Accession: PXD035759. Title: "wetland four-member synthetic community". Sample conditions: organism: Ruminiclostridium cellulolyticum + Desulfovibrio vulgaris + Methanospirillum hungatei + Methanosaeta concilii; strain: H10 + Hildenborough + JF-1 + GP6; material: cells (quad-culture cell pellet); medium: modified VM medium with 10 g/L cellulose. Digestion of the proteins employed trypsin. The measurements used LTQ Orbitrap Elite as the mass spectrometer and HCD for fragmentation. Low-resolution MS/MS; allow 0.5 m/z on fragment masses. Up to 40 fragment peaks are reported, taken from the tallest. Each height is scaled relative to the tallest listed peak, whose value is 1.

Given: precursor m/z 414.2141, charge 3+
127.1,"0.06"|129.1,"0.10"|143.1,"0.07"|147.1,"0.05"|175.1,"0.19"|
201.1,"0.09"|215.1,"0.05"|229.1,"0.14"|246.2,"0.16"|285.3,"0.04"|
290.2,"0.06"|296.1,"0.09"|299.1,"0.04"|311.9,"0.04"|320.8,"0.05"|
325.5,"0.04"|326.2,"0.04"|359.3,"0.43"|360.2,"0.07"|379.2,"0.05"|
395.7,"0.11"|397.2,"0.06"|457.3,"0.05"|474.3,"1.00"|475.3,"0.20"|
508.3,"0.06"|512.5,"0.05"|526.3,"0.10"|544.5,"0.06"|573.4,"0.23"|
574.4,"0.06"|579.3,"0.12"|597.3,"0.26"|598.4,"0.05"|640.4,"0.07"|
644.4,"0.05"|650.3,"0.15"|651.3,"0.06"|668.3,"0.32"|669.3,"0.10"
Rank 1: TGHTEAAVDLAR (prob. 99%)
Taxon: Ruminiclostridium cellulolyticum; Precursor neutral mass: 1239.620 Da; Order taken from the database: T1-H3
Peak assignments:
127.1,"0.06" [none]|129.1,"0.10" [none]|143.1,"0.07" [none]|147.1,"0.05" [none]|175.1,"0.19" [y1]|
201.1,"0.09" [none]|215.1,"0.05" [none]|229.1,"0.14" [y2-NH3]|246.2,"0.16" [y2]|285.3,"0.04" [none]|
290.2,"0.06" [none]|296.1,"0.09" [b3]|299.1,"0.04" [b6^2]|311.9,"0.04" [none]|320.8,"0.05" [none]|
325.5,"0.04" [none]|326.2,"0.04" [none]|359.3,"0.43" [y3]|360.2,"0.07" [y3 13C]|379.2,"0.05" [b4-H2O]|
395.7,"0.11" [none]|397.2,"0.06" [b4]|457.3,"0.05" [y4-NH3]|474.3,"1.00" [y4]|475.3,"0.20" [y4 13C]|
508.3,"0.06" [b5-H2O]|512.5,"0.05" [none]|526.3,"0.10" [b5]|544.5,"0.06" [none]|573.4,"0.23" [y5]|
574.4,"0.06" [y5 13C]|579.3,"0.12" [b6-H2O]|597.3,"0.26" [b6]|598.4,"0.05" [b6 13C]|640.4,"0.07" [none]|
644.4,"0.05" [y6]|650.3,"0.15" [b7-H2O]|651.3,"0.06" [b7-H2O 13C]|668.3,"0.32" [b7]|669.3,"0.10" [b7 13C]